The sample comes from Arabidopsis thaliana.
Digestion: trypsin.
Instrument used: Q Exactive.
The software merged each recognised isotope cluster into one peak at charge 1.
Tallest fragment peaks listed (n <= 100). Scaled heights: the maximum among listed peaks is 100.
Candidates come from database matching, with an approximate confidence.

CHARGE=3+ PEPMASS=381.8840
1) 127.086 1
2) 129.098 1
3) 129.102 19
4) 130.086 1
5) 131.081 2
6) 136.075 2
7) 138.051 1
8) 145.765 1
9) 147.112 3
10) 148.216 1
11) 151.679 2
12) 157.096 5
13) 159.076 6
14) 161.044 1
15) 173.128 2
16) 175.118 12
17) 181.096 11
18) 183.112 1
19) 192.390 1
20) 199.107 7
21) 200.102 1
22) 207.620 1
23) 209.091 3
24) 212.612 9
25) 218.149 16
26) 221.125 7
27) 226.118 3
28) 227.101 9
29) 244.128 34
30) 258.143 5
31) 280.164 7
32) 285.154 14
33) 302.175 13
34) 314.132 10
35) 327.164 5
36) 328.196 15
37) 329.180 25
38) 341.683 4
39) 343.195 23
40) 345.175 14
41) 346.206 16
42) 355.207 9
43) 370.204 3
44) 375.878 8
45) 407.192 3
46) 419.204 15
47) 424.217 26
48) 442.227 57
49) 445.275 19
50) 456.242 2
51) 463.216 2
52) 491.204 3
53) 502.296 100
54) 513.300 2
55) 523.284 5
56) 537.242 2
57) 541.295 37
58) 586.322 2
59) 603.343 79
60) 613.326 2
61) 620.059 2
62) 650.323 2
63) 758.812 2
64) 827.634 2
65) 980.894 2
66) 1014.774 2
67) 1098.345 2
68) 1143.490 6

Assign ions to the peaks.
* 147.112 = y1
* 218.149 = y2
* 346.206 = y3
* 445.275 = y4
* 502.296 = y5
* 603.343 = y6
* 302.175 = y6²⁺
* 244.128 = b2
* 442.227 = b4
* 541.295 = b5
* 129.102 = y1-H2O
* 130.086 = y1-NH3
* 328.196 = y3-H2O
* 329.180 = y3-NH3
* 586.322 = y6-NH3
* 343.195 = y7-NH3²⁺
* 226.118 = b2-H2O
* 227.101 = b2-NH3
* 424.217 = b4-H2O
* 212.612 = b4-H2O²⁺
* 523.284 = b5-H2O
* 513.300 = a5
* 375.878 = prec-H2O³⁺
* 131.081 = int TG-CO
* 157.096 = int GV
* 159.076 = int TG
* 181.096 = int PT-H2O
* 199.107 = int PT
* 200.102 = int QA
* 258.143 = int VTG
* 285.154 = int GVQ
* 314.132 = int DPT
* 456.242 = int PTVTG

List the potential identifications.
KDPTVTGVQAK, 99%

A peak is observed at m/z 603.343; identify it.
Assignment for m/z 603.343: y6, i.e. the last 6 residues (TGVQAK), charge 1+.

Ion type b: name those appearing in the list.
b2, b4 and b5.

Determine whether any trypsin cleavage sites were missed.
1; cleavage was missed after K1.